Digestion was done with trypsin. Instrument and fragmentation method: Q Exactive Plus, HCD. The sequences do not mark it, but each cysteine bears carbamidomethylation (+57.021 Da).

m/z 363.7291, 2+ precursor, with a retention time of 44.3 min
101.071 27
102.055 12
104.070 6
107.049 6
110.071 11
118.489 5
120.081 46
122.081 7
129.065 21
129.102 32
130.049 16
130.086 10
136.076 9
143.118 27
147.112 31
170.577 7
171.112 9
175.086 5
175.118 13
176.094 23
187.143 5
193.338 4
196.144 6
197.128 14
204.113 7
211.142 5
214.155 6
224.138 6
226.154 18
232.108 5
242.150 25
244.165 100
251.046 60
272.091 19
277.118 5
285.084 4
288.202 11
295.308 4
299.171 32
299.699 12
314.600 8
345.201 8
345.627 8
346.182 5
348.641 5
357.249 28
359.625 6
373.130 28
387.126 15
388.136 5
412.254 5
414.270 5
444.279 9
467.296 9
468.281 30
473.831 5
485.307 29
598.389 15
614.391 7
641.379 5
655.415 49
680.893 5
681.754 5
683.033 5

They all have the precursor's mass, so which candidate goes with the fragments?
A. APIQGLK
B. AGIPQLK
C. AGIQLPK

Option C: AGIQLPK. Matches among the b and y ions: 2 for A, 7 for B and 9 for C.

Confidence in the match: almost certain, 99%
Peak assignments:
| m/z | ion |
|---|---|
| 101.07 | a2 |
| 129.07 | b2 |
| 129.10 | y1-18 |
| 130.09 | y1-17 |
| 143.12 | internal GI-28 |
| 147.11 | y1 |
| 171.11 | internal GI |
| 211.14 | internal LP |
| 214.16 | a3 |
| 224.14 | b3-18 |
| 226.15 | y2-18 |
| 242.15 | b3 |
| 244.17 | y2 |
| 299.17 | internal GIQ |
| 299.70 | y5^2 |
| 357.25 | y3 |
| 412.25 | internal GIQL |
| 467.30 | y4-18 |
| 468.28 | y4-17 |
| 485.31 | y4 |
| 598.39 | y5 |
| 655.42 | y6 |